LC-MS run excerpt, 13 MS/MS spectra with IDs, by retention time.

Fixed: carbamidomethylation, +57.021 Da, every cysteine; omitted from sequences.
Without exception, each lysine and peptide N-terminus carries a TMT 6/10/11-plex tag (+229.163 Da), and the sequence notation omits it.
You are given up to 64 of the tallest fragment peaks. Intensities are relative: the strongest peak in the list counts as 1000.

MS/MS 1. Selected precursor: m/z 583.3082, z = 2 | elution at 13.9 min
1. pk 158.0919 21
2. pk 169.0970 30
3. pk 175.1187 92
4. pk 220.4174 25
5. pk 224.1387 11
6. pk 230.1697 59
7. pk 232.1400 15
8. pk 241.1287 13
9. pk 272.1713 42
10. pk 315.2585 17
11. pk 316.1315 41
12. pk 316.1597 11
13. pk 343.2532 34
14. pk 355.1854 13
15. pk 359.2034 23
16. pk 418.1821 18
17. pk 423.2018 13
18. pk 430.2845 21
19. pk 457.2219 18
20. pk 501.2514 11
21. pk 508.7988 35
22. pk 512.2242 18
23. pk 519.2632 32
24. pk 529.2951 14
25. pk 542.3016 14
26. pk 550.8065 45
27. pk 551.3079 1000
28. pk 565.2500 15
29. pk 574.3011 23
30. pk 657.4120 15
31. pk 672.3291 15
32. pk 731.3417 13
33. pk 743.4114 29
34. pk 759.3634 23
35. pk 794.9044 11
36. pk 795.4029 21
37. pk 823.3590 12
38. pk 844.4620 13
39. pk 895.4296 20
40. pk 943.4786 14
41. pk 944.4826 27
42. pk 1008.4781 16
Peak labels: 175.1187 y1; 423.2018 y3; 823.3590 y7; 343.2532 b1; 430.2845 b2; 743.4114 b5; 844.4620 b6; 158.0919 y1-NH3; 359.2034 y3-CH4SO; 672.3291 y6-CH4SO; 759.3634 y7-CH4SO; 315.2585 a1; 551.3079 parent-CH4SO 2+; 574.3011 parent-H2O 2+; 230.1697 intact tag
ID: LSPSETM(ox)R
Match probability: 90%
Mods: oxidation on M7; Mass error: +0.6 ppm; Matched intensity: 71%; Neutral mass: 1164.602 Da

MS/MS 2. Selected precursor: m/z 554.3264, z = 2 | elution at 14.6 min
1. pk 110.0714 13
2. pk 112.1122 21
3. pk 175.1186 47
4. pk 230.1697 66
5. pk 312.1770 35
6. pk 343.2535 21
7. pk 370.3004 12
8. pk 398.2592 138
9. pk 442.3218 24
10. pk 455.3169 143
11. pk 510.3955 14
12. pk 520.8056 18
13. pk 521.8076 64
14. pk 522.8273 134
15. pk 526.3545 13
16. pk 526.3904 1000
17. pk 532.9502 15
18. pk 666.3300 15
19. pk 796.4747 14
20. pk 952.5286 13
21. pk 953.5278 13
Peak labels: 175.1186 y1; 312.1770 y2; 666.3300 y6; 343.2535 b1; 442.3218 b2; 796.4747 b6; 110.0714 immonium H; 230.1697 intact tag
ID: IVPGAEHR
Match probability: 90%
Mods: only the fixed ones; Mass error: -1.5 ppm; Matched intensity: 13%; Neutral mass: 1106.638 Da

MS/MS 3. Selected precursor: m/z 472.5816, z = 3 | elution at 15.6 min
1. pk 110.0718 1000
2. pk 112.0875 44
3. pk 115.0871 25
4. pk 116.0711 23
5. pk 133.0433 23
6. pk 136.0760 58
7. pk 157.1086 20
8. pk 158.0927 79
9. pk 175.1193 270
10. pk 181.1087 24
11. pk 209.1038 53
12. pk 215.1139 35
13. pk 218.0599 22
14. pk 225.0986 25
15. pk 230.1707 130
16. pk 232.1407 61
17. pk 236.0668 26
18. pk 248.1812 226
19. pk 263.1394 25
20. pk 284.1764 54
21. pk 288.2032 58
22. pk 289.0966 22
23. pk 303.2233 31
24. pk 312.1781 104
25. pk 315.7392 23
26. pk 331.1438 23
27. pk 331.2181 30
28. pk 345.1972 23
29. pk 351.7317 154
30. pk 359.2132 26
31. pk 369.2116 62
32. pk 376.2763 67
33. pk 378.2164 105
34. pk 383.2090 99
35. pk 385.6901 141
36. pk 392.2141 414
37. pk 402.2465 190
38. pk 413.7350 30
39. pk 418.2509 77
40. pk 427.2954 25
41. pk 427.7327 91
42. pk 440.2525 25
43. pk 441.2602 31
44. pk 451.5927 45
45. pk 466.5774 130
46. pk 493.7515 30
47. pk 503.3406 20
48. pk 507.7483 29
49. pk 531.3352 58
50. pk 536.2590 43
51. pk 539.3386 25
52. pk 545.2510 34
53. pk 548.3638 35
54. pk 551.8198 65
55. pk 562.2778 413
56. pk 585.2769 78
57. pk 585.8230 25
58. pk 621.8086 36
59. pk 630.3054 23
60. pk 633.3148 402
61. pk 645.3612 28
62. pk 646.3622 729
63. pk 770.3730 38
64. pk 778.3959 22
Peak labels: 175.1193 y1; 232.1407 y2; 402.2465 y4; 562.2778 y5; 633.3148 y6; 770.3730 y7; 385.6901 y7 2+; 331.2181 b1; 418.2509 b2; 531.3352 b3; 646.3622 b4; 392.2141 b5 2+; 427.7327 b6 2+; 507.7483 b7 2+; 536.2590 b8 2+; 157.1086 y1-H2O; 158.0927 y1-NH3; 215.1139 y2-NH3; 545.2510 y5-NH3; 383.2090 b5-H2O 2+; 303.2233 a1; 503.3406 a3; 466.5774 parent-H2O 3+; 181.1087 internal-HA-CO; 209.1038 internal-HA; 218.0599 internal-CG; 289.0966 internal-ACG; 331.1438 internal-CGL; 110.0718 immonium H; 112.0875 immonium R-NH3; 133.0433 immonium C(cam); 230.1707 intact tag
ID: TSLDHACGLGR
Match probability: 99%
Mods: only the fixed ones; Mass error: +2.8 ppm; Matched intensity: 75%; Neutral mass: 1414.723 Da

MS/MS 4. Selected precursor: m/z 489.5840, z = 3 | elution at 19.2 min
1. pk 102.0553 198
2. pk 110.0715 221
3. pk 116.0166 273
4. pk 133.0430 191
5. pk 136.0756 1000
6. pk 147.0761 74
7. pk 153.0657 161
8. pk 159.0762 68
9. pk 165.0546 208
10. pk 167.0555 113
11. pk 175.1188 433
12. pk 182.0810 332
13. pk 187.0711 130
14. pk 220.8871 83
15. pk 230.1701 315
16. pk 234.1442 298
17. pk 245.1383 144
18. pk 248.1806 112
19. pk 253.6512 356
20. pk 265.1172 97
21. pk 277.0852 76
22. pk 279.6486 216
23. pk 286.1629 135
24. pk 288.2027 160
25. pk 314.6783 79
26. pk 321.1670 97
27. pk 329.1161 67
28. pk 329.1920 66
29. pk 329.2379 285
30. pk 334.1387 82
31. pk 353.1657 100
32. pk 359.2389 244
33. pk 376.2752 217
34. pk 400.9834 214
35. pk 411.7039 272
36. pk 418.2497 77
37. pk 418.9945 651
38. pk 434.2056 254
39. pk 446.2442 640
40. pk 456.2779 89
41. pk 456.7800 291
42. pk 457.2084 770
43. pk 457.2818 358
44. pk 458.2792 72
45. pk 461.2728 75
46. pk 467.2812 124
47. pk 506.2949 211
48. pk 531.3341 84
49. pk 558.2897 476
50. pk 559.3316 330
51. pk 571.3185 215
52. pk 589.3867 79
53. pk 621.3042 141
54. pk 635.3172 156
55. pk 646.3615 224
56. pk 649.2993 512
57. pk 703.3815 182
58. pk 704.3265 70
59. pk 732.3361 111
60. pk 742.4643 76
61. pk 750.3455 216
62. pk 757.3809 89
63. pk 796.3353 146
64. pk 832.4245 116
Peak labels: 175.1188 y1; 288.2027 y2; 359.2389 y3; 635.3172 y5; 446.2442 b2; 559.3316 b3; 646.3615 b4; 703.3815 b5; 832.4245 b6; 571.3185 y5-CH4SO; 757.3809 y7-CH4SO; 418.2497 a2; 531.3341 a3; 102.0553 immonium E; 230.1701 intact tag
ID: SELSGEM(ox)EAIR
Match probability: 99%
Mods: oxidation on M7; Mass error: +1.1 ppm; Matched intensity: 25%; Neutral mass: 1465.730 Da

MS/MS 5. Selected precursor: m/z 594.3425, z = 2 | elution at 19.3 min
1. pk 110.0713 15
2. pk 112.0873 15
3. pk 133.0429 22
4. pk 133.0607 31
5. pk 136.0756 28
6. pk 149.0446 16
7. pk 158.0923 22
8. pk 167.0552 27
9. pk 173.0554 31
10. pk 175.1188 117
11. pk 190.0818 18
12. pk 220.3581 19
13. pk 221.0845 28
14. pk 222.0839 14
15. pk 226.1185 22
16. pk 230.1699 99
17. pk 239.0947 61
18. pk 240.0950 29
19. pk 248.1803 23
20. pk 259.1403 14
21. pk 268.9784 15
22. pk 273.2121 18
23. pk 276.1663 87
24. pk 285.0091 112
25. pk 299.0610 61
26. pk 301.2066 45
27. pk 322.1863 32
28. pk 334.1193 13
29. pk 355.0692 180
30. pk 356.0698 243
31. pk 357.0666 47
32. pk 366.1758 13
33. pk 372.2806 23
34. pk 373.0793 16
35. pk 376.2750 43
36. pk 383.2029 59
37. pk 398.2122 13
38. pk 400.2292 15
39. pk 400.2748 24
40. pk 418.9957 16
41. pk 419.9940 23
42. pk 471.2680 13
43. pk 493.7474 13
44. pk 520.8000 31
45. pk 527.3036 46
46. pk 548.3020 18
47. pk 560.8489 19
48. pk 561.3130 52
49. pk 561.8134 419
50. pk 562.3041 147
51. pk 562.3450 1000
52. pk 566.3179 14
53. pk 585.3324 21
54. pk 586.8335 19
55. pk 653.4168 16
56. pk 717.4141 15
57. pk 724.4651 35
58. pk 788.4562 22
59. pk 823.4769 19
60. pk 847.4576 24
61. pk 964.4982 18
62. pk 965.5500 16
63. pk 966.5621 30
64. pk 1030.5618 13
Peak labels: 175.1188 y1; 400.2292 y3; 471.2680 y4; 301.2066 b1; 400.2748 b2; 717.4141 b5; 788.4562 b6; 158.0923 y1-NH3; 383.2029 y3-NH3; 823.4769 y8-CH4SO; 653.4168 b5-CH4SO; 273.2121 a1; 372.2806 a2; 562.3450 parent-CH4SO 2+; 585.3324 parent-H2O 2+; 112.0873 immonium R-NH3; 230.1699 intact tag
ID: AVGM(ox)LAPQR
Match probability: 90%
Mods: oxidation on M4; Mass error: +0.8 ppm; Matched intensity: 41%; Neutral mass: 1186.670 Da

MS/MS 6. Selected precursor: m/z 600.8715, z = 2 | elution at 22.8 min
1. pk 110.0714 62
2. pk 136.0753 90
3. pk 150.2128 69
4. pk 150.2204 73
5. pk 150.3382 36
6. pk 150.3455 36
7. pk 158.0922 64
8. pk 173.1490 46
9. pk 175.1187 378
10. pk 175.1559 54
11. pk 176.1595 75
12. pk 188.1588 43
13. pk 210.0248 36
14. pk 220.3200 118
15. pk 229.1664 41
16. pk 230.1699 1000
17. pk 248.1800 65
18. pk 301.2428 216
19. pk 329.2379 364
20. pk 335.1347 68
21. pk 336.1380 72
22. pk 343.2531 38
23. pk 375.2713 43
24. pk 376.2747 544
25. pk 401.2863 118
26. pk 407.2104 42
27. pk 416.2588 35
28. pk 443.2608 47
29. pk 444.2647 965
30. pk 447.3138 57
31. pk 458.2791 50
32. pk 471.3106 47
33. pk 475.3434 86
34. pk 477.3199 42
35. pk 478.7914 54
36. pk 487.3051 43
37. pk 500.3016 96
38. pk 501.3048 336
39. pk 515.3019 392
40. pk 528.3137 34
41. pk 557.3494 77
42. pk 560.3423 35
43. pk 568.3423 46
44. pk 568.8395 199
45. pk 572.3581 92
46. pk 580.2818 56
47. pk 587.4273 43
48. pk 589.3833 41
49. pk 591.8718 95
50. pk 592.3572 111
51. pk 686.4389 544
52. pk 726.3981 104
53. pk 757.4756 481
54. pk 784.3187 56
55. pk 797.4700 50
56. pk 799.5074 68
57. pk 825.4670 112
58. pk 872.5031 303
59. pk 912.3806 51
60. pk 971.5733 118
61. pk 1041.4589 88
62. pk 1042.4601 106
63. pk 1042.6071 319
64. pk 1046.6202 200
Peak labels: 376.2747 y1; 475.3434 y2; 589.3833 y3; 686.4389 y4; 757.4756 y5; 872.5031 y6; 329.2379 b1; 444.2647 b2; 515.3019 b3; 726.3981 b5; 825.4670 b6; 572.3581 y3-NH3; 301.2428 a1; 487.3051 a3; 797.4700 a6; 592.3572 parent-NH3 2+; 230.1699 intact tag
ID: VDAPNVK
Match probability: 99%
Mods: only the fixed ones; Mass error: +0.4 ppm; Matched intensity: 58%; Protein: Alanine--tRNA ligase (alaS, A0ABX6NMT4); Neutral mass: 1199.728 Da

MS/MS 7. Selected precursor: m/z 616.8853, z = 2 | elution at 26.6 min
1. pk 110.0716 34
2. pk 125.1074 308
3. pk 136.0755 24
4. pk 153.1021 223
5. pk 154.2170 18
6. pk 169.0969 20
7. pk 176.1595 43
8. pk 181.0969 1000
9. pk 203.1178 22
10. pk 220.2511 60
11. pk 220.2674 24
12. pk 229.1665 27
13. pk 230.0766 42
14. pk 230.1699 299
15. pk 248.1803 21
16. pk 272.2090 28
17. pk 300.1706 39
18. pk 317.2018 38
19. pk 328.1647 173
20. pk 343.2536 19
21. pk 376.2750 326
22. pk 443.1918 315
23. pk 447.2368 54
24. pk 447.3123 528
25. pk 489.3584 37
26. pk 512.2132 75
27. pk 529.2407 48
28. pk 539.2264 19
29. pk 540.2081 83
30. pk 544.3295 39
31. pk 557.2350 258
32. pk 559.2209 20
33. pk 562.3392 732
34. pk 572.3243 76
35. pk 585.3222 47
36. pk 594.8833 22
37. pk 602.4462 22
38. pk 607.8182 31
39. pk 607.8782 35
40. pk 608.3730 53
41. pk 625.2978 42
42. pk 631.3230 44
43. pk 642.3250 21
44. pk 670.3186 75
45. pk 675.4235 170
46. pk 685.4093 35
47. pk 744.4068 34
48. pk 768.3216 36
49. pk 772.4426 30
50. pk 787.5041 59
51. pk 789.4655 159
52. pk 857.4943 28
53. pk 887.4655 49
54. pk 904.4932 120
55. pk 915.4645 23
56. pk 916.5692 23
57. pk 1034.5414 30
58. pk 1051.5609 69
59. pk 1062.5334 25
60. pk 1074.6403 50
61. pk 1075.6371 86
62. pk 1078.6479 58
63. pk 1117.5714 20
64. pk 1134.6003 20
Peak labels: 376.2750 y1; 489.3584 y2; 602.4462 y3; 916.5692 y6; 317.2018 b1; 631.3230 b4; 744.4068 b5; 857.4943 b6; 607.8782 parent-H2O 2+; 608.3730 parent-NH3 2+; 230.1699 intact tag
ID: SNAELLK
Match probability: 90%
Mods: only the fixed ones; Mass error: +1.5 ppm; Matched intensity: 14%; Neutral mass: 1231.756 Da

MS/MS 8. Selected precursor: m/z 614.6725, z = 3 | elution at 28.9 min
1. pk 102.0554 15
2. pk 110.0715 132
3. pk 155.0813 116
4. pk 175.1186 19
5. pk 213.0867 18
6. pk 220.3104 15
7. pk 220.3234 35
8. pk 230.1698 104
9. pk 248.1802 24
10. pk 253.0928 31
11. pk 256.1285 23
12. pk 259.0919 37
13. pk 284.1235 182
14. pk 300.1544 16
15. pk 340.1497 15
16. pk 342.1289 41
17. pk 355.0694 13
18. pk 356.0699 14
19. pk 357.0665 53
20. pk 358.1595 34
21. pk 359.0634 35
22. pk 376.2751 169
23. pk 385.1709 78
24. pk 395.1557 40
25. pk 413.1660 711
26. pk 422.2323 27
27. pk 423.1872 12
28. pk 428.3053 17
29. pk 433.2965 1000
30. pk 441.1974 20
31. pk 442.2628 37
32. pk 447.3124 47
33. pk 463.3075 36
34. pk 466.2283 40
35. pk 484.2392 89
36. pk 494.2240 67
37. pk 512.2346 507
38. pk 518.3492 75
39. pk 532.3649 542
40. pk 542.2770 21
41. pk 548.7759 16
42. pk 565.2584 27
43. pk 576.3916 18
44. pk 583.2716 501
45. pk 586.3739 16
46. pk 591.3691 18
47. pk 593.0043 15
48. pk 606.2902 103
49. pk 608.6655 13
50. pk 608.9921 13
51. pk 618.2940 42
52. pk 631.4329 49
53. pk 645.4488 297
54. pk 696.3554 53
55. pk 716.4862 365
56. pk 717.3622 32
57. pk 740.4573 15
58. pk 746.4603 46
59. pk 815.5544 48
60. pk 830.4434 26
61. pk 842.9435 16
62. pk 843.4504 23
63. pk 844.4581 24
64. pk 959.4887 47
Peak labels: 376.2751 y1; 447.3124 y2; 518.3492 y3; 631.4329 y4; 746.4603 y5; 442.2628 y6 2+; 618.2940 b4; 717.3622 b5; 830.4434 b6; 959.4887 b7; 548.7759 b8 2+; 606.2902 b9 2+; 608.6655 parent-H2O 3+; 608.9921 parent-NH3 3+; 102.0554 immonium E; 110.0715 immonium H; 230.1698 intact tag
ID: ESGDVLEHDIAAK
Match probability: 90%
Mods: only the fixed ones; Mass error: +1.1 ppm; Matched intensity: 15%; Neutral mass: 1840.996 Da

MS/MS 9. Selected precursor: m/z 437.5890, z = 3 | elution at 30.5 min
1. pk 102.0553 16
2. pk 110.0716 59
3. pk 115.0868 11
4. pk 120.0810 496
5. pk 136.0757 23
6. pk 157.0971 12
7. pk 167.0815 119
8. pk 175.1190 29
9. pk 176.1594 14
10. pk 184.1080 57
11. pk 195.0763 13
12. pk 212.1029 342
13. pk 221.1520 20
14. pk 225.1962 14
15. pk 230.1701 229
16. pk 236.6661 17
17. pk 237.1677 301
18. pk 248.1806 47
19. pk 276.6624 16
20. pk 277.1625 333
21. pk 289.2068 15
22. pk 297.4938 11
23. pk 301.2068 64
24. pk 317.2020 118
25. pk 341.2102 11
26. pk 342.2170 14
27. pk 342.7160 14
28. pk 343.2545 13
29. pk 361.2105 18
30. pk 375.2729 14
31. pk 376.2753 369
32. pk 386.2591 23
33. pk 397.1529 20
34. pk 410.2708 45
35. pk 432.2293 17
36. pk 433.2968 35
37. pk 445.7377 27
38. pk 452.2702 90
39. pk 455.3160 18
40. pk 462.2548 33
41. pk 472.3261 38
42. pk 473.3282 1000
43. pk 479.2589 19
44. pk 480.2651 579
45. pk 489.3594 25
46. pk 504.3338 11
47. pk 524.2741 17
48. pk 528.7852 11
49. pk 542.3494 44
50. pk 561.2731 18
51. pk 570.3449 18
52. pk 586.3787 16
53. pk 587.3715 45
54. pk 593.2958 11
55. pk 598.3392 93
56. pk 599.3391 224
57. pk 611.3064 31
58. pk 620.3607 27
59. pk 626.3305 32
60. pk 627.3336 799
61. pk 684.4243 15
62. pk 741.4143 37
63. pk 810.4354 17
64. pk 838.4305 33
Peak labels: 376.2753 y1; 489.3594 y2; 361.2105 b1; 524.2741 b2; 611.3064 b3; 586.3787 y3-NH3; 342.2170 y4-NH3 2+; 593.2958 b3-H2O; 136.0757 immonium Y; 230.1701 intact tag
ID: MYSPNLK
Match probability: 90%
Mods: only the fixed ones; Mass error: -1.4 ppm; Matched intensity: 12%; Neutral mass: 1309.745 Da

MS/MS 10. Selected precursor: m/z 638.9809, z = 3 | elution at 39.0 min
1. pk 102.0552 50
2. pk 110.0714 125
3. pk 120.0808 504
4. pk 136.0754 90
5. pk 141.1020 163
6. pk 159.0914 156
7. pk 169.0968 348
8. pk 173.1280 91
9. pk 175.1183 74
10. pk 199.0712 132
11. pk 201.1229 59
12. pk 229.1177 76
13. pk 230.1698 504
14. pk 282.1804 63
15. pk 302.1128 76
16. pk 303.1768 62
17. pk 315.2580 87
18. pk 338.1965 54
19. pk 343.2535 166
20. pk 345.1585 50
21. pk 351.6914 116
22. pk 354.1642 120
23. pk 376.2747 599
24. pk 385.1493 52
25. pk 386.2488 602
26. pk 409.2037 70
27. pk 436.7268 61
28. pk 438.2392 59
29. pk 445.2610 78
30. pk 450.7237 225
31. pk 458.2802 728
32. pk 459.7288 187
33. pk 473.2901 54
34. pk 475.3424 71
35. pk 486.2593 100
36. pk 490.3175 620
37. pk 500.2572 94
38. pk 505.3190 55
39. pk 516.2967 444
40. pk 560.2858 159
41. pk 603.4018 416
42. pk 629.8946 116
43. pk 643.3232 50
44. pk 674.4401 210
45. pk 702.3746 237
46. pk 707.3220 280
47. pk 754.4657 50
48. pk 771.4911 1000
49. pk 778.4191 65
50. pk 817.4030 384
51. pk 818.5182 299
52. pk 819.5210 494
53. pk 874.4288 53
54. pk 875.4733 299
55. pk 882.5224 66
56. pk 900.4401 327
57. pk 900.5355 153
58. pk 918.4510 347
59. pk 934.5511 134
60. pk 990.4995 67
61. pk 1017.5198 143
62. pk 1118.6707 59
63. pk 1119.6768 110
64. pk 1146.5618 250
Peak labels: 175.1183 y1; 303.1768 y3; 778.4191 y7; 875.4733 y8; 438.2392 y8 2+; 990.4995 y9; 445.2610 b3; 560.2858 b4; 707.3220 b5; 643.3232 b5-CH4SO; 120.0808 immonium F; 230.1698 intact tag
ID: GGTDM(ox)FADPSFQLGAR
Match probability: 90%
Mods: oxidation on M5; Mass error: +3.3 ppm; Matched intensity: 17%; Neutral mass: 1913.921 Da
Probably mixed in: ASGAWDTVEPALNK, 3+, precursor 639.69. Ions: 376.2747 y1; 490.3175 y2; 516.2967 b4; 603.4018 y3; 674.4401 y4; 702.3746 b5; 771.4911 y5; 817.4030 b6; 900.5355 y6; 918.4510 b7; 1017.5198 b8; 1146.5618 b9

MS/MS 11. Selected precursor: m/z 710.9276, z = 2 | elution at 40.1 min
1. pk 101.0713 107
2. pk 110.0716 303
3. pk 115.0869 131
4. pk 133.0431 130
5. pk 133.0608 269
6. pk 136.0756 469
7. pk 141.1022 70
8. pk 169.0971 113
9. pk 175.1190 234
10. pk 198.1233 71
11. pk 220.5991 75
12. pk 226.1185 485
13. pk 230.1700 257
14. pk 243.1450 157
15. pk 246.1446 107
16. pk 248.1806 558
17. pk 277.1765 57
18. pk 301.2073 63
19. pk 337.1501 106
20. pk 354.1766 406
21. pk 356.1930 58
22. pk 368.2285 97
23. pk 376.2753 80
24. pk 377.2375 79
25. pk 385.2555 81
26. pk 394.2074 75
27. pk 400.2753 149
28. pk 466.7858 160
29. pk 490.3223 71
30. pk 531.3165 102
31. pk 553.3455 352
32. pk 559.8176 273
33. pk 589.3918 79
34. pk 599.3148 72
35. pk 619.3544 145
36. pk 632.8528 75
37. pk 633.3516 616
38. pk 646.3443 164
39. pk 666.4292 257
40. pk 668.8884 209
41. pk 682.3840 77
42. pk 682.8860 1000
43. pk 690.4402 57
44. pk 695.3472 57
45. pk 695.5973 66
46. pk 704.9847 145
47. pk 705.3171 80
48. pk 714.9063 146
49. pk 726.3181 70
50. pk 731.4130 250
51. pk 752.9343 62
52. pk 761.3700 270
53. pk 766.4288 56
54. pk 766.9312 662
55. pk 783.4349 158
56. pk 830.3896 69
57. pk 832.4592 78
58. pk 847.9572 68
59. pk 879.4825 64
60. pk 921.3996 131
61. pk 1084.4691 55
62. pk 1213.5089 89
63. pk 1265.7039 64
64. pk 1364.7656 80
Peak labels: 376.2753 y1; 731.4130 y4; 832.4592 y5; 377.2375 b1; 490.3223 b2; 589.3918 b3; 690.4402 b4; 230.1700 intact tag
ID: FLVTPEEK
Match probability: 90%
Mods: only the fixed ones; Mass error: +1.9 ppm; Matched intensity: 8%; Neutral mass: 1419.841 Da

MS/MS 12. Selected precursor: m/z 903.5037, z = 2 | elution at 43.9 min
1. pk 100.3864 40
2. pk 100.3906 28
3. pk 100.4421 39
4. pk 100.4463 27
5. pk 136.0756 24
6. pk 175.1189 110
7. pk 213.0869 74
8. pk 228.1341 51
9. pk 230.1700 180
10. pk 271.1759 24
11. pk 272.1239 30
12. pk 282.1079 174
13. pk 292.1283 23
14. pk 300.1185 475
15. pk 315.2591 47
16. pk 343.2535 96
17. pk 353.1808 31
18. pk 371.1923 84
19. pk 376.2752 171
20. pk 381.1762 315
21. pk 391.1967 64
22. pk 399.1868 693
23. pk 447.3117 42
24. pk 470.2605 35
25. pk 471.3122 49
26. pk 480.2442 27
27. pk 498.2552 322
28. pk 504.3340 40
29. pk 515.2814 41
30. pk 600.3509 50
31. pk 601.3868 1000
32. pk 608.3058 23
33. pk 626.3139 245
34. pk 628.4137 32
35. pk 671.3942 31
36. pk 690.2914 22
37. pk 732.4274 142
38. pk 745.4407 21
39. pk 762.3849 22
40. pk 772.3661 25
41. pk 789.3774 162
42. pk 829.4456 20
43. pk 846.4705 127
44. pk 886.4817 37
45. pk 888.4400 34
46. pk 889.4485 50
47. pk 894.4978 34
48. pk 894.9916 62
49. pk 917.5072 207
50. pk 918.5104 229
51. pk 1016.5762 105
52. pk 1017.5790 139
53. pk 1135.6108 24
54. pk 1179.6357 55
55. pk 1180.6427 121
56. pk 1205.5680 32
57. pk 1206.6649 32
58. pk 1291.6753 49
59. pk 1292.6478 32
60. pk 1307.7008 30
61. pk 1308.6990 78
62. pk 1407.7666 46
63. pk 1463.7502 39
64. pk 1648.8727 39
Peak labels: 175.1189 y1; 628.4137 y5; 1135.6108 y9; 1463.7502 y12; 343.2535 b1; 471.3122 b2; 600.3509 b3; 671.3942 b4; 886.4817 b6; 271.1759 y2-NH3; 315.2591 a1; 894.4978 parent-H2O 2+; 894.9916 parent-NH3 2+; 136.0756 immonium Y; 230.1700 intact tag
ID: LQEASQYENIILR
Match probability: 90%
Mods: only the fixed ones; Mass error: +2.3 ppm; Matched intensity: 12%; Neutral mass: 1804.993 Da

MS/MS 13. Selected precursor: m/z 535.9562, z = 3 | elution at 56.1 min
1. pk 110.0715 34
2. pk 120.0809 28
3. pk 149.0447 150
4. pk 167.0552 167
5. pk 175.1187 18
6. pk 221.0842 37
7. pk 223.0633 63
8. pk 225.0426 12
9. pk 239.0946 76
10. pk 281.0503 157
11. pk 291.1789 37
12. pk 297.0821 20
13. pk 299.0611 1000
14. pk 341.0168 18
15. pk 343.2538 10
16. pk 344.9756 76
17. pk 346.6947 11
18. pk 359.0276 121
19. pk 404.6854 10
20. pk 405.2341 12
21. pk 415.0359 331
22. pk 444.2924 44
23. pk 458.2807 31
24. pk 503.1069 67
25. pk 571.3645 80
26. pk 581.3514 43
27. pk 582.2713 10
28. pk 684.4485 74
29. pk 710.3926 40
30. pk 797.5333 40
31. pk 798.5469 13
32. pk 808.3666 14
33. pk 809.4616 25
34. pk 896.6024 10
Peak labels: 175.1187 y1; 582.2713 y4; 808.3666 y6; 404.6854 y6 2+; 343.2538 b1; 458.2807 b2; 571.3645 b3; 684.4485 b4; 120.0809 immonium F
ID: LDILNPEEFMR
Match probability: 90%
Mods: only the fixed ones; Mass error: +2.0 ppm; Matched intensity: 10%; Neutral mass: 1604.847 Da

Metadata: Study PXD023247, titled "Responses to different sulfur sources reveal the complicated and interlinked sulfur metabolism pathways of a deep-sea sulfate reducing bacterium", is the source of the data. organism=Oceanidesulfovibrio marinus. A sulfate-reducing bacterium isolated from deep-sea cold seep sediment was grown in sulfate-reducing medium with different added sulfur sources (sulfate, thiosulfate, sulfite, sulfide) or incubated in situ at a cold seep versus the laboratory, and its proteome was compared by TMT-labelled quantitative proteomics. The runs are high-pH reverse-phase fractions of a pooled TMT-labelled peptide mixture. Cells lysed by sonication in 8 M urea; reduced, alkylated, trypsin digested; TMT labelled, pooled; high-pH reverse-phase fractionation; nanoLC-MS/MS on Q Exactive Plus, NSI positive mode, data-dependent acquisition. Conditions of this sample: run type: fraction series; strain: CS1; material: cells. Digested with trypsin. Run on Q Exactive Plus, fragmented with HCD.